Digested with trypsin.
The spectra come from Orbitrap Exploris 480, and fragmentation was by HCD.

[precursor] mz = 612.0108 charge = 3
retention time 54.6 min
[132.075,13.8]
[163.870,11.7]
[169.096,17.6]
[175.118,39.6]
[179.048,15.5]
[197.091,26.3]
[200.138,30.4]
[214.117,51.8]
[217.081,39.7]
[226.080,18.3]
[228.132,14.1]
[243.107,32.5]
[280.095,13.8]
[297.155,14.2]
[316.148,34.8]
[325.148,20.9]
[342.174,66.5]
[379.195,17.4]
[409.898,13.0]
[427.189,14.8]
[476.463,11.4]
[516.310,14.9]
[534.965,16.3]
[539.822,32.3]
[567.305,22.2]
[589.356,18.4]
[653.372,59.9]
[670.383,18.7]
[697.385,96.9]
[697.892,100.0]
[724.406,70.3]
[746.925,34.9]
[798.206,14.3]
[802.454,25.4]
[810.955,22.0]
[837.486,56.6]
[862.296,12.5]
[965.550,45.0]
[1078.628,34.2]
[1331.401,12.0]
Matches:
  VNQVSEVLQLAHLLDR: very high, 99%
Formula: C80H136N24O25; Intensity explained: 79%; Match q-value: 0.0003; Order not fixed by the main ion series: V1-N2, S5-E6, L13-D15
Peak annotations:
175.118 → y1
197.091 → b2-NH3
200.138 → internal-QV-CO
214.117 → b2
217.081 → internal-SE
228.132 → internal-QV
243.107 → internal-NQ
316.148 → internal-VSE
325.148 → b3-NH3
342.174 → b3
516.310 → y4
539.822 → y9(2+)
589.356 → y10(2+)
653.372 → y5
697.385 → y12(2+)
697.892 → y12(2+) iso1
724.406 → y6
746.925 → y13(2+)
802.454 → y14-NH3(2+)
810.955 → y14(2+)
837.486 → y7
965.550 → y8
1078.628 → y9